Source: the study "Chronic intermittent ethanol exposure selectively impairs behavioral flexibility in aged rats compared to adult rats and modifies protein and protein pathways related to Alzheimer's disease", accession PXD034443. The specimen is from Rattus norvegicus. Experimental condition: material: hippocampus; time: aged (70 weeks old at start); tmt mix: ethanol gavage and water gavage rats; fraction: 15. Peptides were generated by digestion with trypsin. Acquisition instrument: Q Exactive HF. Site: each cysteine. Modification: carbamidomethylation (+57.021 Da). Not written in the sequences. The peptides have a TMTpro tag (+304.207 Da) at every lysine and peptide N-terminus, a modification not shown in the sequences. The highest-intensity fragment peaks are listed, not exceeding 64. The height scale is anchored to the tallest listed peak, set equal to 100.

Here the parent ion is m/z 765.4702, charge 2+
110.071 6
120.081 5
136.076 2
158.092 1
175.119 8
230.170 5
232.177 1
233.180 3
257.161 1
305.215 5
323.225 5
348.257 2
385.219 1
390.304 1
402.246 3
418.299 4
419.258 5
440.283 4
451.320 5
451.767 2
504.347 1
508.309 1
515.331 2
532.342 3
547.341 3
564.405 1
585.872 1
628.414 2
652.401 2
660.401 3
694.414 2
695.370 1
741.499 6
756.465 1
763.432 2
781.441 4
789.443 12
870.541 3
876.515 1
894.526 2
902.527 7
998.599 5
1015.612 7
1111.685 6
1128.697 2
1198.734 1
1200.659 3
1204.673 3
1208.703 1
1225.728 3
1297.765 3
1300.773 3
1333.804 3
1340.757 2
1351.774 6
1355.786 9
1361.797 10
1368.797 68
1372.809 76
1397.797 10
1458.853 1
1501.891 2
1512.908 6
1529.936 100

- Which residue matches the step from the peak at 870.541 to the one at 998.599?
  The gap equals 128.058 and corresponds to glutamine (Q), which has a residue mass of 128.059.

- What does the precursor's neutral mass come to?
  Taking the proton mass 1.00728 off the m/z and then multiplying by 2 gives 1528.926 Da.

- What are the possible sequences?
  NLQEILIGAVR, probability 99%

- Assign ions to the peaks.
  1529.936 is precursor+, 789.443 is b4+, 175.119 is y1+, 902.527 is b5+, 1015.612 is b6+, 741.499 is y7+, 1111.685 is y10+, 998.599 is y9+, 419.258 is b1+, 305.215 is whole tag, 870.541 is y8+, 660.401 is b3+, 547.341 is y10-H2O++, 532.342 is b2+, 402.246 is y4+, 628.414 is y6+, 1128.697 is b7+, 515.331 is y5+, 257.161 is y2-NH3+, 504.347 is a2+, 756.465 is precursor-H2O++, 385.219 is y4-NH3+, 158.092 is y1-NH3+

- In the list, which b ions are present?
  b1, b2, b3, b4, b5, b6 and b7.

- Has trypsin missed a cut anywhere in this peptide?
  No.

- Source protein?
  Receptor protein-tyrosine kinase (Egfr, A0ABK0LZB0), residues 144 to 154.